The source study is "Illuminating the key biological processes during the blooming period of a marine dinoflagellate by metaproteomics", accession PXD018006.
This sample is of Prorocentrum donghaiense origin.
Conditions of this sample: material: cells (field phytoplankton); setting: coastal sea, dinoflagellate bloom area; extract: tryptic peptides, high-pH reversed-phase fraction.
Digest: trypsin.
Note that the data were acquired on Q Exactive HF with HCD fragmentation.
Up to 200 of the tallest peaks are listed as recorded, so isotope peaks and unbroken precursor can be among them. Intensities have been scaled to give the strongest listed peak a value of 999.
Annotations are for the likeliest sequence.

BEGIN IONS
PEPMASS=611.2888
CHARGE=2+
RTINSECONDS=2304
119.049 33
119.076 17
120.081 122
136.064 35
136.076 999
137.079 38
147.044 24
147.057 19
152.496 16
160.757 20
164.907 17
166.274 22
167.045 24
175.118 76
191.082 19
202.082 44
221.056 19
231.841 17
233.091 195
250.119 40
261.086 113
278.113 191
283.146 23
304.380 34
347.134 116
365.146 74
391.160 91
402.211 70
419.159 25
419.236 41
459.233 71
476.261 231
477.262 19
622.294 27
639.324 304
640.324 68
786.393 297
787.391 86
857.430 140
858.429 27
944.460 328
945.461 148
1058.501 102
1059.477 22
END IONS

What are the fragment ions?
175.12 = y1 | 419.24 = y3 | 476.26 = y4 | 639.32 = y5 | 786.39 = y6 | 857.43 = y7 | 944.46 = y8 | 1058.50 = y9 | 278.11 = b2 | 365.15 = b3 | 402.21 = y3-NH3 | 459.23 = y4-NH3 | 622.29 = y5-NH3 | 261.09 = b2-NH3 | 347.13 = b3-H2O | 419.16 = b4-NH3 | 250.12 = a2 | 202.08 = internal NS | 120.08 = imm F | 136.08 = imm Y | 137.08 = imm Y 13C | 477.26 = y4 13C | 640.32 = y5 13C | 787.39 = y6 13C | 858.43 = y7 13C | 945.46 = y8 13C

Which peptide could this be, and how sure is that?
YNSAFYGPFR
Confidence: secure

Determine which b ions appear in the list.
b2 and b3.

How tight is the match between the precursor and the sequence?
Expected m/z 611.2880; deviation +1.3 ppm.

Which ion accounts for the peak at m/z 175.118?
That peak, m/z 175.118, is y1: the last residue (R), charge 1+.

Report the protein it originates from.
Delta-aminolevulinic acid dehydratase (PCOR1329_LOCUS72525, A0ABN9X1D5, Prorocentrum cordatum), residues 430 to 439.